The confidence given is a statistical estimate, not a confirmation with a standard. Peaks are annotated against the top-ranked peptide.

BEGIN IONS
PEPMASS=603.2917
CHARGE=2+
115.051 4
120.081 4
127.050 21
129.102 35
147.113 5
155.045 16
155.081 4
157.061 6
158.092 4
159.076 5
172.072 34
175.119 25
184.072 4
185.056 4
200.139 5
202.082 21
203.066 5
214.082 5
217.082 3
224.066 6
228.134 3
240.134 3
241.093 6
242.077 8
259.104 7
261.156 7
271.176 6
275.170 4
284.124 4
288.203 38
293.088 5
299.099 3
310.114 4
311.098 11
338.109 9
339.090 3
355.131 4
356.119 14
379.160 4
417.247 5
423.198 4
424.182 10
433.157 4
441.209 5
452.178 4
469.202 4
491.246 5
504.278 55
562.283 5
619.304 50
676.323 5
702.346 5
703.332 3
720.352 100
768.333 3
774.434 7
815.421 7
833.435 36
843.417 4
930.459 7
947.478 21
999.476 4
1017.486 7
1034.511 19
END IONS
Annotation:
  175.119 y_1+ +R
  288.203 y_2+ +L
  417.247 y_3+ +E
  504.278 y_4+ +S
  619.304 y_5+ +D
  720.352 y_6+ +T
  833.435 y_7+ +L
  947.478 y_8+ +N
  1034.511 y_9+ +S
  172.072 b_2+ +GN
  259.104 b_3+ +S
  158.092 y_1-NH3+
  271.176 y_2-NH3+
  702.346 y_6-H2O+
  703.332 y_6-NH3+
  815.421 y_7-H2O+
  930.459 y_8-NH3+
  1017.486 y_9-NH3+
  155.045 b_2-NH3+
  241.093 b_3-H2O+
  242.077 b_3-NH3+
  356.119 b_4-NH3+
  469.202 b_5-NH3+
  184.072 int(NS-H2O)
  185.056 int(DS-H2O)
  200.139 int(NL-CO)
  202.082 int(NS)
  203.066 int(DS)
  217.082 int(TD)
  228.134 int(NL)
  433.157 int(TDSE)
Leading candidate: GNSNLTDSELR - 0.99
Modifications: none; Monoisotopic mass: 1204.5684 Da; Precursor mass error: +0.4 ppm; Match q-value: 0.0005; Neutral mass: 1204.569 Da

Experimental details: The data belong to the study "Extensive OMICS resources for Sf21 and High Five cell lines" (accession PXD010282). Species in the dataset: Spodoptera frugiperda and Trichoplusia ni. The digest was prepared with trypsin. Fragment m/z values are singly charged equivalents where a charge could be assigned, and as recorded otherwise.